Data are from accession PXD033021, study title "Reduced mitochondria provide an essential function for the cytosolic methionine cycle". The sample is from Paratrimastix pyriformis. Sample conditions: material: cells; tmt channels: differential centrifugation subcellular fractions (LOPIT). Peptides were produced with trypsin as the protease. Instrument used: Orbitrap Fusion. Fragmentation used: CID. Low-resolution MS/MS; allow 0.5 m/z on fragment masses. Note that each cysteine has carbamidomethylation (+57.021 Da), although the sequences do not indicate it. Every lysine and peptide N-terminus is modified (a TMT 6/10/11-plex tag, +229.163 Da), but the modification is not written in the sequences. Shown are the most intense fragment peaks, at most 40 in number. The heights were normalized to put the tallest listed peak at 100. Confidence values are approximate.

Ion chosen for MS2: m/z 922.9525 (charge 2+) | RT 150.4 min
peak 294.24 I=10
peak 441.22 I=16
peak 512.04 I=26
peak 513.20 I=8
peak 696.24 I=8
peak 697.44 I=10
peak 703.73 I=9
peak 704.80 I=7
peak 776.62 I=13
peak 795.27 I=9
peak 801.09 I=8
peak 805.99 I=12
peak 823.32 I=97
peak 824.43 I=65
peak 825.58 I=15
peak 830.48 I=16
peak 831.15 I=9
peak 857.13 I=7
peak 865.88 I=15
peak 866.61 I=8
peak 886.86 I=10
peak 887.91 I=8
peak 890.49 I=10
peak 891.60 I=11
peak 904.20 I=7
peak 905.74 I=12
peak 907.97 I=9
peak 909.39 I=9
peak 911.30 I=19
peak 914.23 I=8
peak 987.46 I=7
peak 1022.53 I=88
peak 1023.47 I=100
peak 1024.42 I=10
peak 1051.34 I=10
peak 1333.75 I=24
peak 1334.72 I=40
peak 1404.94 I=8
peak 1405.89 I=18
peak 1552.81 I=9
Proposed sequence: ESSYVNIPTIAFCD
Probability correct: 99%
PTMs: only the fixed ones; Mass error: +2.1 ppm; Explained intensity: 48%; Backbone bonds with an ion: 7 of 13; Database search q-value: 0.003; Taxon: Paratrimastix pyriformis; Measured neutral mass: 1843.890 Da; Peptide ends: one end was not made by the enzyme
Fragment assignments: 294.24 is y2 | 441.22 is y3 | 512.04 is y4 | 513.20 is y4+i | 696.24 is b4 | 795.27 is b5 | 823.32 is y7 | 824.43 is y7+i | 891.60 is b6-H2O | 909.39 is b6 | 1022.53 is b7 | 1333.75 is b10 | 1404.94 is b11